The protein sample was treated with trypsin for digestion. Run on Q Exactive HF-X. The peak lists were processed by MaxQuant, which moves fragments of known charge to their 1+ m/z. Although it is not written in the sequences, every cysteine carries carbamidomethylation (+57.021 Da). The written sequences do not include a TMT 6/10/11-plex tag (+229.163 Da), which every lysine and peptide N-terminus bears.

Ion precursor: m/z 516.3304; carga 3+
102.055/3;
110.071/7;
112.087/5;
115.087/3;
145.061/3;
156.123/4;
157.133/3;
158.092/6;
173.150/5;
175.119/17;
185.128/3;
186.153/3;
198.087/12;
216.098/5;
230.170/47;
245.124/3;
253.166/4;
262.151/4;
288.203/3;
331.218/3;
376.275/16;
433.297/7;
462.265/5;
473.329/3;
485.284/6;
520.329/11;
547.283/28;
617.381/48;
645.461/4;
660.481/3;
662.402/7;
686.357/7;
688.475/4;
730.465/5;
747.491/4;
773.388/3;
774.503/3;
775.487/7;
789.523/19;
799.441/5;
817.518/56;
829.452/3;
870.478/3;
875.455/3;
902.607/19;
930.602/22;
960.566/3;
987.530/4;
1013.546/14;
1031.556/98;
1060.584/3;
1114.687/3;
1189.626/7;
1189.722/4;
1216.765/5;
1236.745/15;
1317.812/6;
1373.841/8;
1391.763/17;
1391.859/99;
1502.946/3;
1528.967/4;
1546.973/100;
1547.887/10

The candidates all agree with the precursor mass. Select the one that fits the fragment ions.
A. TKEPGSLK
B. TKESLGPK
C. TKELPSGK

C, peptide TKELPSGK.

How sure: 0.99
Labelled peaks: 102.06 = E immonium | 230.17 = intact tag | 331.22 = b1+ | 376.28 = y1+ | 433.30 = y2+ | 520.33 = y3+ | 617.38 = y4+ | 660.48 = a2+ | 688.48 = b2+ | 730.47 = y5+ | 789.52 = a3+ | 817.52 = b3+ | 902.61 = a4+ | 930.60 = b4+ | 1114.69 = b6+ | 1216.77 = y7+ | 1546.97 = p+